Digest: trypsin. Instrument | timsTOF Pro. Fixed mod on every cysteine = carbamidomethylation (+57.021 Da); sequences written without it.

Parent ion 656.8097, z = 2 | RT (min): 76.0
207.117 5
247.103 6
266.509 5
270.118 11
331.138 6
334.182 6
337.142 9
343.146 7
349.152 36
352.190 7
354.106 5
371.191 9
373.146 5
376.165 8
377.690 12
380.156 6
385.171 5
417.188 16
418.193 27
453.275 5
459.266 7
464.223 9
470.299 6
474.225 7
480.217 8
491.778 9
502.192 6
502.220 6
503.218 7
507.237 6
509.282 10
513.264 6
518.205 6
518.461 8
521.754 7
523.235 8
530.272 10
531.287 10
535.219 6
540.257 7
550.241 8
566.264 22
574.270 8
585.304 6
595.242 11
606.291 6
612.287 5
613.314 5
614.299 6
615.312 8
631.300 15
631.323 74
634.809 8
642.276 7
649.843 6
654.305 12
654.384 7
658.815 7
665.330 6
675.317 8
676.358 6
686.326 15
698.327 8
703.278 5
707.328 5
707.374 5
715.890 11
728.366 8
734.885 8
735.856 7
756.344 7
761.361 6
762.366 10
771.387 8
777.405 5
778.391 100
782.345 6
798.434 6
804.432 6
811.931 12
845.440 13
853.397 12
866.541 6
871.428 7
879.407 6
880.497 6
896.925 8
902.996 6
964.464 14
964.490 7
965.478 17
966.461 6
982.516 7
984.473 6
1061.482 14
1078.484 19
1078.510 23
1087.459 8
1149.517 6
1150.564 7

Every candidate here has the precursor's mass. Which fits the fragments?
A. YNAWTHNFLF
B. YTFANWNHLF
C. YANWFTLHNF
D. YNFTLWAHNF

YANWFTLHNF (C). Matched b and y ions per candidate: 5 for A, 2 for B, 9 for C and 2 for D.

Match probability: 99%
Marked peaks: b3-H2O at 331.14, b3 at 349.15, y3 at 417.19, y7-NH3++ at 474.23, a4 at 507.24, b4-NH3 at 518.21, y4 at 530.27, b4 at 535.22, y9-H2O++ at 566.26, b9++ at 574.27, y5-H2O at 613.31, y5-NH3 at 614.30, y5 at 631.32, y6-NH3 at 761.36, y6 at 778.39, b7-NH3 at 879.41, y7 at 964.46, y8-NH3 at 1061.48, y8 at 1078.51